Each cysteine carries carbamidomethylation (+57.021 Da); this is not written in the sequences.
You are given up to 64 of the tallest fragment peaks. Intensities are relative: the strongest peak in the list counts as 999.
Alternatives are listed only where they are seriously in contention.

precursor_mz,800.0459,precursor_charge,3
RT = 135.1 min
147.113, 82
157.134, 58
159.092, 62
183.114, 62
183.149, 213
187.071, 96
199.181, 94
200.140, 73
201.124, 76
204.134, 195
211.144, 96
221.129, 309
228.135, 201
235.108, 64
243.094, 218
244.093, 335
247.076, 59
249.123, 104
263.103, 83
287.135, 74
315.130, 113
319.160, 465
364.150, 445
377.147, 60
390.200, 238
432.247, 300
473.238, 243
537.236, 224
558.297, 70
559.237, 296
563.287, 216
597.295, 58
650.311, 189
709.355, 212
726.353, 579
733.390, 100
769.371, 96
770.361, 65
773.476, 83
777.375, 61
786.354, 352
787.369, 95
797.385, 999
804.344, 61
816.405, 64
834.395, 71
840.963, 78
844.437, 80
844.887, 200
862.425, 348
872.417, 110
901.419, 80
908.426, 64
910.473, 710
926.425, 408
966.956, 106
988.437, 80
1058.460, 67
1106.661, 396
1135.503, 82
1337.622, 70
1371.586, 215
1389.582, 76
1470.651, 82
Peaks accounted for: y1 147.113, y2 204.134, y3 319.160, y4 432.247, y5 563.287, y6 726.353, y7 797.385, y8 910.473, b2 187.071, b3 244.093, b4 315.130, b8 709.355, b9 872.417, b14 1389.582, y11-H2O²⁺ 597.295, b14-H2O 1371.586, b15-H2O 1470.651, a4 287.135, internal-PI-CO 183.149, internal-PI 211.144, internal-AY 235.108, internal-PSPIY 558.297
Assignment: GEGAPSPIYEGEDSVIAYMLDGK
How sure: confident
PTMs: none; Molecular formula: C105H160N24O38S; Theoretical neutral mass: 2397.1046 Da; Mass error: +4.7 ppm; Explained intensity: 46%; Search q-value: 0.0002; Measured neutral mass: 2397.116 Da

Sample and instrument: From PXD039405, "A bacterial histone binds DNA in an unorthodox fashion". Recorded for this sample: organism: Bdellovibrio bacteriovorus; material: cells; extract: whole cell extract; method: Q Exactive, HCD, 120 min gradient. The enzyme used for digestion was trypsin. Fragmented by HCD.